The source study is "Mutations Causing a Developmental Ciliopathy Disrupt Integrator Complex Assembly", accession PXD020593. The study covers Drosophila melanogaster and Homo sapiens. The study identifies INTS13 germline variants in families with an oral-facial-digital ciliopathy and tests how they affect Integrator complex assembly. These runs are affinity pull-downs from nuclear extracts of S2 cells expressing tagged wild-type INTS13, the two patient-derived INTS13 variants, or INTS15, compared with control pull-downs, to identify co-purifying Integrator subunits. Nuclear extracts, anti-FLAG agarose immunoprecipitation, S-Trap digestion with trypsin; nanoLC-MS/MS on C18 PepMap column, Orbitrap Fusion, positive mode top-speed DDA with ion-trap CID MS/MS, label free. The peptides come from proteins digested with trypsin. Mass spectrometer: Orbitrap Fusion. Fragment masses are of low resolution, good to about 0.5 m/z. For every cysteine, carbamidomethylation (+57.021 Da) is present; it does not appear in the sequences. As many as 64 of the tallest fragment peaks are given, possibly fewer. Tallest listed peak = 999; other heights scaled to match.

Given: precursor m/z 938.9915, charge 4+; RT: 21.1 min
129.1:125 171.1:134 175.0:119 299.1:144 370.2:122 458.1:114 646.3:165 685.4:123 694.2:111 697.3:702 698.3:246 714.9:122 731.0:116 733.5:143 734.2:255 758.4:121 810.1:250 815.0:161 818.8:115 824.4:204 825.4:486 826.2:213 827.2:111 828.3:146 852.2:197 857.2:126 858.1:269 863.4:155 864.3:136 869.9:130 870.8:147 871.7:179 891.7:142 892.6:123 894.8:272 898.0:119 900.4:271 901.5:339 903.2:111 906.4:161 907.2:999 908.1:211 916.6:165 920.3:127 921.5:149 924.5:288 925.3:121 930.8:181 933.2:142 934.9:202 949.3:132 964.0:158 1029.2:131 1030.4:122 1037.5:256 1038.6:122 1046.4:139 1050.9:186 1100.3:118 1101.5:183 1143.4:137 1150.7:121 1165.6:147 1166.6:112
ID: QAVAQPPQHAPHSGHMLLTDTAGNQQLVQPQIIAR
Posterior probability: 0.90
Mods: none
Formula: C162H262N52O49S
Theoretical neutral mass: 3751.9329 Da
Mass error: +1.1 ppm
Intensity explained: 27%
Bond coverage: 8 of 34
Annotation:
- 175.0: y1
- 697.3: y6
- 825.4: y7
- 924.5: y8
- 1037.5: y9
- 1165.6: y10
- 299.1: b3
- 370.2: b4
- 906.4: y8-H2O or b26+++
- 698.3: y6 isotope
- 826.2: y7 isotope
- 925.3: y8 isotope
- 1038.6: y9 isotope
- 1166.6: y10 isotope